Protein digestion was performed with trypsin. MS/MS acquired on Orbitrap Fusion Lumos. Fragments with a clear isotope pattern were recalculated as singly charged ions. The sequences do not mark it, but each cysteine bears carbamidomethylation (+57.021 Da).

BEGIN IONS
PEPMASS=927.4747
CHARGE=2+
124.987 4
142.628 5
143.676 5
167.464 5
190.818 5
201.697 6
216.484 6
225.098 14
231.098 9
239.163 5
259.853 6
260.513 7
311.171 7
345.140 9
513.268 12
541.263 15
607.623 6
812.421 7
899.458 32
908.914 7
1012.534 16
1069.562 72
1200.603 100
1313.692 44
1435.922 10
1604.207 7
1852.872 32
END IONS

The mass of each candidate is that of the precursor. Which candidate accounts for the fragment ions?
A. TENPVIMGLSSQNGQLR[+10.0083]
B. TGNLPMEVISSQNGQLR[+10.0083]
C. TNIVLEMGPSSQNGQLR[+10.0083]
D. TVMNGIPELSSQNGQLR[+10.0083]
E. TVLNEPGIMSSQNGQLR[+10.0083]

It's A: TENPVIMGLSSQNGQLR[+10.0083]. Totals of matched b and y ions: 9 for A, 3 for B, 2 for C, 3 for D and 3 for E.

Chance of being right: 99%
Fragment annotation: [(812.421, "y7"), (899.458, "y8"), (1012.534, "y9"), (1069.562, "y10"), (1200.603, "y11"), (1313.692, "y12"), (231.098, "b2"), (345.140, "b3"), (541.263, "b5"), (513.268, "a5"), (311.171, "internal-NPV")]